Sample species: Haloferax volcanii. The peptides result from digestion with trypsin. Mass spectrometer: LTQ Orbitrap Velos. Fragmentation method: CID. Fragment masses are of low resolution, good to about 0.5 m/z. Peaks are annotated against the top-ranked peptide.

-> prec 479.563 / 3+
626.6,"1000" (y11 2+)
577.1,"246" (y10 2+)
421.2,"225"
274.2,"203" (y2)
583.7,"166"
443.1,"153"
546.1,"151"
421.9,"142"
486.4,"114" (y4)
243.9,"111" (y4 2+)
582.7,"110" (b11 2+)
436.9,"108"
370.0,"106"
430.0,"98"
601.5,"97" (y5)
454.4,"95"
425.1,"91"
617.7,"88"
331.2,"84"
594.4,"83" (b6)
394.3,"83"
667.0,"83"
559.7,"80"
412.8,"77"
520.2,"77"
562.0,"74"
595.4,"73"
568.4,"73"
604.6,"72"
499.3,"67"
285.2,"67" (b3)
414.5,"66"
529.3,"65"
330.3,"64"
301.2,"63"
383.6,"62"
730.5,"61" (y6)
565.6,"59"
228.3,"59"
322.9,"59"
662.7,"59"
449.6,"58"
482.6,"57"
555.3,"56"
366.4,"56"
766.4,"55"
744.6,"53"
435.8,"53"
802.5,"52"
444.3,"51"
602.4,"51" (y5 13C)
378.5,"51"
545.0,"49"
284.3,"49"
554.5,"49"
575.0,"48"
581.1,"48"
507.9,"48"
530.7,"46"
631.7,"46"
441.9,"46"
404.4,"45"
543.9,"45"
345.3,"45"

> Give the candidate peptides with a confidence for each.
* NAVDHGIEDPDVR - very high

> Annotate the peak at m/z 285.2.
m/z 285.2 is b3: the first 3 residues (NAV), charge 1+.

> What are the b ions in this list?
b3, b6 and b11.